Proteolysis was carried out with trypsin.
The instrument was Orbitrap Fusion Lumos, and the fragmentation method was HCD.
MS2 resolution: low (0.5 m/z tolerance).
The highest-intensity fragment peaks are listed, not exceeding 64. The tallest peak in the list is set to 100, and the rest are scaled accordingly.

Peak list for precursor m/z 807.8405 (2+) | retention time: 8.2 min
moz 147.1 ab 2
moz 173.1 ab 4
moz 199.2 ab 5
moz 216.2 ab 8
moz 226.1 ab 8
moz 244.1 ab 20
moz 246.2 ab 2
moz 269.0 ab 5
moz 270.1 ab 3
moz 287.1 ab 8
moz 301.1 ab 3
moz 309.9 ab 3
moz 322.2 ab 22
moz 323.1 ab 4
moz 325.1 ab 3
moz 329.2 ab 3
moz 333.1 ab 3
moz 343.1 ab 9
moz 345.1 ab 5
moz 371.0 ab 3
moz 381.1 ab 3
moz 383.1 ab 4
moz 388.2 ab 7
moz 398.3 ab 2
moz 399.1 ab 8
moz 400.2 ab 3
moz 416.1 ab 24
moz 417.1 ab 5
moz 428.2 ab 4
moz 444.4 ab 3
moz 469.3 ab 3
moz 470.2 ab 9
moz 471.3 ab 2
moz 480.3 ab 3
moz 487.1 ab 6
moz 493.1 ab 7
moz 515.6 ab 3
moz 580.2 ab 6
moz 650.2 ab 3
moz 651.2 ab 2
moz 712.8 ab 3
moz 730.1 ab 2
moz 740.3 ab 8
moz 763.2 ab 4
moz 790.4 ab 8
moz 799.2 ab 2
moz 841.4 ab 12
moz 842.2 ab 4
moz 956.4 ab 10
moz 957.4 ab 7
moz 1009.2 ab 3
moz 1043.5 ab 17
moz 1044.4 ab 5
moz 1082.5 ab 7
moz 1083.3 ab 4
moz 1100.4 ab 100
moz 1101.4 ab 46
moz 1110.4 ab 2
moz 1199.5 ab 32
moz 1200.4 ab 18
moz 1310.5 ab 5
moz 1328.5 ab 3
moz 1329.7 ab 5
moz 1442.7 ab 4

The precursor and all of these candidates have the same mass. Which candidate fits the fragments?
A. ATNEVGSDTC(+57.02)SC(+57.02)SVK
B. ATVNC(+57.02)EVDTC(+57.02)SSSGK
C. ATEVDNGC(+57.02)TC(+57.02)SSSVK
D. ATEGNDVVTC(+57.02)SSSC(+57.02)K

Candidate A, ATNEVGSDTC(+57.02)SC(+57.02)SVK.

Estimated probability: 99%
Ions assigned:
* 147.1 = y1+
* 173.1 = b2+
* 246.2 = y2+
* 269.0 = b3-H2O+
* 287.1 = b3+
* 333.1 = y3+
* 388.2 = a4+
* 399.1 = b4-NH3+
* 400.2 = b4-NH3+ isotope
* 416.1 = b4+
* 417.1 = b4+ isotope
* 470.2 = y8-H2O++ or y8-NH3++
* 493.1 = y4+
* 580.2 = y5+
* 740.3 = y6+
* 841.4 = y7+
* 842.2 = y7+ isotope
* 956.4 = y8+
* 957.4 = y8+ isotope
* 1043.5 = y9+
* 1044.4 = y9+ isotope
* 1100.4 = y10+
* 1101.4 = y10+ isotope
* 1199.5 = y11+
* 1200.4 = y11+ isotope
* 1310.5 = y12-H2O+
* 1328.5 = y12+
* 1442.7 = y13+